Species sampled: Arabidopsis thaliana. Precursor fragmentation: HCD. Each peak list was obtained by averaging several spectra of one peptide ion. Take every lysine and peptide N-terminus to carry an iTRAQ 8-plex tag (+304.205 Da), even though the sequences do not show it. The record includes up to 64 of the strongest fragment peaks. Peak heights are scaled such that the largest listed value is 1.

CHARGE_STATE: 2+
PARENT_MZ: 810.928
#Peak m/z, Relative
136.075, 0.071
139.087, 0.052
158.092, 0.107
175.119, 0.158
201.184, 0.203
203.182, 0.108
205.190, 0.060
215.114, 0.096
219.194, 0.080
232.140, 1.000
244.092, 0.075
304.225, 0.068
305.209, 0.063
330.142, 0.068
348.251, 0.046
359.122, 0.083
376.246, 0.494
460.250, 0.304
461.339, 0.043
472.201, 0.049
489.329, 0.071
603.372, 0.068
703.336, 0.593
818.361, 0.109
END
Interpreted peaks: y1 +R 175.119, y2 +G 232.140, y4 +LD 460.250, y7 +GAD 703.336, y8 +N[Deamidated] 818.361, b1 +A 376.246, b2 +I 489.329, b3 +N 603.372, y1-NH3 158.092, y2-NH3 215.114, y3-NH3 330.142, a1 348.251, a2 461.339, int(N[Deamidated]GA) 244.092, int(N[Deamidated]GAD) 359.122, tag ion 305.209
Best candidate: AINSLN[Deamidated]GADLDGR
Chance of being right: 0.99
Mods: deamidation on N6 | Elemental formula: C60[13C]7H113N20[15N]O25 | Intensity explained: 83% | Species: Arabidopsis thaliana | Order not fixed by the main ion series: S4-L5, G7-D9, L10-D11